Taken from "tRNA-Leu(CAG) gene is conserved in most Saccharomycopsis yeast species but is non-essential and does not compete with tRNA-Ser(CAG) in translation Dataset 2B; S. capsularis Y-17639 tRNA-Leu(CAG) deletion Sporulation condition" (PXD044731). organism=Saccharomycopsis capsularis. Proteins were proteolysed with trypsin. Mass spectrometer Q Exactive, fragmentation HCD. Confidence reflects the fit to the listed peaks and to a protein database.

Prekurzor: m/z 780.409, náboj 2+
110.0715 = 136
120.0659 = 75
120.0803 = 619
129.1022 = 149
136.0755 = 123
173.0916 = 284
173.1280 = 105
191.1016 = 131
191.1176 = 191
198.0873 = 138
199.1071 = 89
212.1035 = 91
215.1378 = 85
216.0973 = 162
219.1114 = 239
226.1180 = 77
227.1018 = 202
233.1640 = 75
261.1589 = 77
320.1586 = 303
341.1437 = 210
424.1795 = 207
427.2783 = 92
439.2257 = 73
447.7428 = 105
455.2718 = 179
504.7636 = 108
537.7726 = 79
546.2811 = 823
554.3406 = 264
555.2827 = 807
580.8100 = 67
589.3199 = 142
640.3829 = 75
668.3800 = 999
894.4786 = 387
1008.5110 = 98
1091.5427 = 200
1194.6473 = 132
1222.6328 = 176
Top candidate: RQAVVNPENTLFAT, 99%
PTMs: none
Chemical formula: C68H110N20O22
Theoretical neutral mass: 1558.8104 Da
Intensity explained: 86%
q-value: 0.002
Protein: Hsp70 family ATPase (DASC09_040250, A0AAV5QP65)
Termini: one end was not made by the enzyme
Residues whose order the peaks leave open: R1-V4, P7-E8
Peak labels: 120.0659 is y1+, 191.1016 is y2+, 455.2718 is b4+, 554.3406 is b5+, 668.3800 is b6+, 894.4786 is b8+, 447.7428 is b8++, 1008.5110 is b9+, 504.7636 is b9++, 555.2827 is b10++, 1222.6328 is b11+, 173.0916 is y2-H2O+, 320.1586 is y3-H2O+, 439.2257 is b8-NH3++, 1091.5427 is b10-H2O+, 546.2811 is b10-H2O++, 427.2783 is a4+, 640.3829 is a6+, 191.1176 is internal FA-CO, 198.0873 is internal NT-H2O, 199.1071 is internal PE-CO, 212.1035 is internal NP, 215.1378 is internal TL, 216.0973 is internal NT, 219.1114 is internal FA, 227.1018 is internal PE, 233.1640 is internal LF-CO, 261.1589 is internal LF, 341.1437 is internal NPE, 120.0803 is immonium F